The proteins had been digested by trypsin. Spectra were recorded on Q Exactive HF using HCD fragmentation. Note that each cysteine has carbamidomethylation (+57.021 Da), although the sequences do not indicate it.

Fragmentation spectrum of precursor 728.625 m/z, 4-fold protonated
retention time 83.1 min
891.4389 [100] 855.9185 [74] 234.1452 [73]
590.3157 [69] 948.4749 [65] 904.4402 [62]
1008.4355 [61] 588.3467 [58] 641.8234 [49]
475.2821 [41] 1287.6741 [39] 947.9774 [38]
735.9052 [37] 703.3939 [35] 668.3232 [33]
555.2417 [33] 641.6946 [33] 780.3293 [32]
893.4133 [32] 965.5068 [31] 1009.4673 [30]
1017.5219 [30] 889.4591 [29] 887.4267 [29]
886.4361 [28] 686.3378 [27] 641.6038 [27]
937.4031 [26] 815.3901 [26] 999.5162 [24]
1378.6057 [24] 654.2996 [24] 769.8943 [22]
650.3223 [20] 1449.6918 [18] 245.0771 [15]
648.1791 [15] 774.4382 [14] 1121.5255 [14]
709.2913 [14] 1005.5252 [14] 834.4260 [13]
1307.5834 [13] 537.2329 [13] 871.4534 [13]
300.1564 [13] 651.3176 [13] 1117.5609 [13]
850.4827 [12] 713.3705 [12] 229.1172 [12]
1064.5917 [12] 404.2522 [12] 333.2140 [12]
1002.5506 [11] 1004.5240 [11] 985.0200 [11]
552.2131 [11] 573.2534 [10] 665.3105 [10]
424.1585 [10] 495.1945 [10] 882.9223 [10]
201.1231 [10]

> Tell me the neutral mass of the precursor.
The expression (m/z − 1.00728) × 4 evaluates to 2910.471 Da.

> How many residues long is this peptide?
Peptide length = 28 residues.

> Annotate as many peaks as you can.
mz,ion
234.15,y2 +SK
333.21,y3 +V
404.25,y4 +A
475.28,y5 +A
590.32,y6 +D
703.39,y7 +L
774.44,y8 +A
889.46,y9 +D
1002.55,y10 +I
1117.56,y11 +D
1287.67,y13 +GL
769.89,y15^2 +NH
855.92,y17^2 +GD
891.44,y18^2 +A
947.98,y19^2 +L
1004.52,y20^2 +L
245.08,b2 +ED
573.25,b5 +VQT
686.34,b6 +L
904.44,b8 +FA
1017.52,b9 +L
871.45,y9-H2O
882.92,y18-NH3^2
555.24,b5-H2O
668.32,b6-H2O
815.39,b7-H2O
886.44,b8-H2O
887.43,b8-NH3
999.52,b9-H2O
201.12,int. LD-CO
229.12,int. LD
300.16,int. IDA
424.16,int. GDNH
948.47,y19^2+i

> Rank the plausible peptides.
EDVQTLFALLAGDNHGLDIDALDAAVSK (prob. 99%)

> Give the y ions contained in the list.
y2, y3, y4, y5, y6, y7, y8, y9, y10, y11, y13, y15, y17, y18, y19 and y20.

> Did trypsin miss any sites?
It has none.